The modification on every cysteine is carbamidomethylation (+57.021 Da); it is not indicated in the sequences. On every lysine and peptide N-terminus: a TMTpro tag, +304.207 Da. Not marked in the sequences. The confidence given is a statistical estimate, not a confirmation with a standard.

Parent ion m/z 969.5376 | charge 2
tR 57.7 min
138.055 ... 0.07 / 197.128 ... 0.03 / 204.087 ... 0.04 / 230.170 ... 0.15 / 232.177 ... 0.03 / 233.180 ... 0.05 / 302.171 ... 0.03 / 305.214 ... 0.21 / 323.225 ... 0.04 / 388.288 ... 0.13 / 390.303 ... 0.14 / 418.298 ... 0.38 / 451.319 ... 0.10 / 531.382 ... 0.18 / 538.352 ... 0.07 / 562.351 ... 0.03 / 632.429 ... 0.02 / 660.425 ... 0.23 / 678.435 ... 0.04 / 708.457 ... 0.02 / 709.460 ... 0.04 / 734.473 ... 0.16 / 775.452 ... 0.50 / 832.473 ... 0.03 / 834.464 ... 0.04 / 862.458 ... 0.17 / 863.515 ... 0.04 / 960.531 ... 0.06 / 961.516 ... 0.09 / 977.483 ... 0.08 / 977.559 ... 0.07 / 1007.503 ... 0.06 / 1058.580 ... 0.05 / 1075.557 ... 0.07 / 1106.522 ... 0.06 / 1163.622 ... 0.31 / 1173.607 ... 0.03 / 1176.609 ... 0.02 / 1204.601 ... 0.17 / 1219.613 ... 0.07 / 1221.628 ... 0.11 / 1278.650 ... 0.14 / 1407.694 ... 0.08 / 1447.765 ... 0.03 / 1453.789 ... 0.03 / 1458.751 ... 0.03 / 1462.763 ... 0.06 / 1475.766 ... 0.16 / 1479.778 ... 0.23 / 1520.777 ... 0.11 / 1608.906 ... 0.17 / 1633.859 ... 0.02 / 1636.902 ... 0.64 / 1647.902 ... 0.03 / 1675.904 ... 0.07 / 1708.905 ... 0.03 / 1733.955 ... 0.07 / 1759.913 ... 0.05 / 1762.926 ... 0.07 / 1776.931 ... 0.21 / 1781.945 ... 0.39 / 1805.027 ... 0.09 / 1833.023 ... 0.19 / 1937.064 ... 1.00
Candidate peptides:
#1 IIEN[Deamidated]GENEKPVS [almost certain]
Modifications: deamidation on N4
Formula: C72[13C]14H142N16[15N]4O29
Calculated mass: 1937.0603 Da
Precursor mass error: +0.2 ppm
Bonds covered: 11 of 11
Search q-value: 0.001
Residues the ladder does not order: none
Assignments:
- y3, 302.171
- y4, 734.473
- y5, 863.515
- y6, 977.559
- y8, 1163.622
- y9, 1278.650
- y10, 1407.694
- y11, 1520.777
- b1, 418.298
- b2, 531.382
- b3, 660.425
- b4, 775.452
- b5, 832.473
- b6, 961.516
- b7, 1075.557
- b8, 1204.601
- b9, 1636.902
- b10, 1733.955
- b11, 1833.023
- a1, 390.303
- a3, 632.429
- a8, 1176.609
- a9, 1608.906
- a11, 1805.027
- p-H2O^2, 960.531
- int. PV, 197.128
- int. EK, 562.351
- tag ion, 305.214

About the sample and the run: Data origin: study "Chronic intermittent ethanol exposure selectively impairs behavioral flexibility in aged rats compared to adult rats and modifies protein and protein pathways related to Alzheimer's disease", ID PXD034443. Material from Rattus norvegicus was analysed. Digestion: trypsin. Recorded on Q Exactive HF.